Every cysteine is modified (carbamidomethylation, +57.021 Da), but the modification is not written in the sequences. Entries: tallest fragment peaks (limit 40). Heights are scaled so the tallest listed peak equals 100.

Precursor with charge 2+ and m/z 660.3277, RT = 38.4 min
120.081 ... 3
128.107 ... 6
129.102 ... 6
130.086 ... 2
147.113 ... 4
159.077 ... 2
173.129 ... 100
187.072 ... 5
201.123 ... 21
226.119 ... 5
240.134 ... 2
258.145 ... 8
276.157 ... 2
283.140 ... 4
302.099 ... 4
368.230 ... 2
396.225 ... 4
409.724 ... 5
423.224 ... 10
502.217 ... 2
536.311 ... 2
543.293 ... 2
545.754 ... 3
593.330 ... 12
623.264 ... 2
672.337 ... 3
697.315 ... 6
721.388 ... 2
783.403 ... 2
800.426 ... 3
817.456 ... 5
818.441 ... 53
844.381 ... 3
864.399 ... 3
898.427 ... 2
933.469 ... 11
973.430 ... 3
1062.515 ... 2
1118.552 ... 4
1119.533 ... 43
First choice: TVGEDPQGLFQ[Deamidated]K
Est. probability: 0.99
Other contenders: -
PTMs: deamidation on Q11 | Molecular formula: C58H90N14O21 | Calculated mass: 1318.6405 Da | Precursor mass error: +0.3 ppm | Intensity explained: 88% | From protein: Polyunsaturated fatty acid lipoxygenase ALOX15 (ALOX15, P16050) | Stretches of unproven order: T1-V2
Fragment annotation:
immonium F: 120.081
y(1)-H2O: 129.102
y(1)-NH3: 130.086
y(1): 147.113
int(GE-CO): 159.077
a(2): 173.129
int(GE): 187.072
b(2): 201.123
int(PQ): 226.119
b(3)-H2O: 240.134
b(3): 258.145
y(2): 276.157
int(PQG): 283.140
int(GED): 302.099
int(PQGL): 396.225
y(7)++: 409.724
y(3): 423.224
b(5): 502.217
y(4): 536.311
int(PQGLF): 543.293
y(5): 593.330
int(PQGLFQ[Deamidated]): 672.337
y(6): 721.388
y(7): 818.441
y(8): 933.469
y(9): 1062.515
y(10): 1119.533

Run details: The sample originates from Homo sapiens. The sample was digested using trypsin. The data were collected using HCD fragmentation.